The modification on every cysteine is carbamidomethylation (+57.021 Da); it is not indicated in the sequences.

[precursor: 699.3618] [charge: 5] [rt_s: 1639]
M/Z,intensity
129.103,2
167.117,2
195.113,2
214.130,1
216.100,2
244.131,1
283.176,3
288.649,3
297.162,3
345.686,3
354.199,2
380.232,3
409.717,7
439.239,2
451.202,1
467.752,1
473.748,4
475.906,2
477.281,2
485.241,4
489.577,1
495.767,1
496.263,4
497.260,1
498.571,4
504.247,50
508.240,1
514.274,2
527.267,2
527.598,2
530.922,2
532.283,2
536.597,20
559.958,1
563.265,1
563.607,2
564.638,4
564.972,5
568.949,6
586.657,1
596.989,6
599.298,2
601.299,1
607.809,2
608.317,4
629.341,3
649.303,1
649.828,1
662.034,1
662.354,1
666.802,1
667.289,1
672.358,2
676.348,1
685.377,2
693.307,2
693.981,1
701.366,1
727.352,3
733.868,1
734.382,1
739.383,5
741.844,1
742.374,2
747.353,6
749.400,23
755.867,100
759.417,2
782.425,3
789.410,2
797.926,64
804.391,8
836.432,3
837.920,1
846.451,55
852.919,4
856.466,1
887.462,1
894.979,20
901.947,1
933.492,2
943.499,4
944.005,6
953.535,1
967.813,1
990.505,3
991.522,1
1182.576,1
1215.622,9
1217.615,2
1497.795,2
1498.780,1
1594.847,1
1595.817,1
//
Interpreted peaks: 755.867 -> b15++; 797.926 -> y16++; 846.451 -> y17++; 504.247 -> b15+++; 749.400 -> y15++; 894.979 -> y18++; 536.597 -> b16+++; 1215.622 -> y12+; 804.391 -> b16++; 409.717 -> b8++; 596.989 -> y18+++; 747.353 -> b15-NH3++; 568.949 -> b17+++; 944.005 -> y19++ isotope; 564.972 -> y17+++ isotope; 739.383 -> y7+; 473.748 -> b9++; 943.499 -> y19++; 564.638 -> y17+++; 485.241 -> b14+++; 608.317 -> y12++; 496.263 -> b5+; 852.919 -> b17++; 836.432 -> y8+; 380.232 -> internal-PPGK; 345.686 -> b7++; 629.341 -> y19+++; 283.176 -> internal-PGK; 727.352 -> b14++; 297.162 -> b6++; 288.649 -> b6-NH3++; 990.505 -> y10+; 514.274 -> y5+; 1497.795 -> y15+; 789.410 -> y16-NH3++; 933.492 -> y9+; 477.281 -> internal-PPPGK; 532.283 -> y16+++; 672.358 -> y13++; 599.298 -> b12++; 167.117 -> internal-PP-CO; 195.113 -> internal-PP; 439.239 -> b4+; 214.130 -> b2+; 1594.847 -> y16+; 451.202 -> internal-GHQQ; 244.131 -> y2+; 601.299 -> b18+++
Assignment: GRPQGPPQQGGHQQGPPPPPPGKPQGPPPQGGRPQ
ID confidence: confident
Lower-ranked matches: none
Mods: none
Chemical formula: C152H234N52O44
Theoretical neutral mass: 3491.7671 Da
Order not shown by the fragments: G1-R2, P3-Q4, G10-H12, P21-G22, P24-Q25, P29-Q30, G31-R33, P34-Q35

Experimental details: Derived from Homo sapiens. Peptide fragmentation: HCD.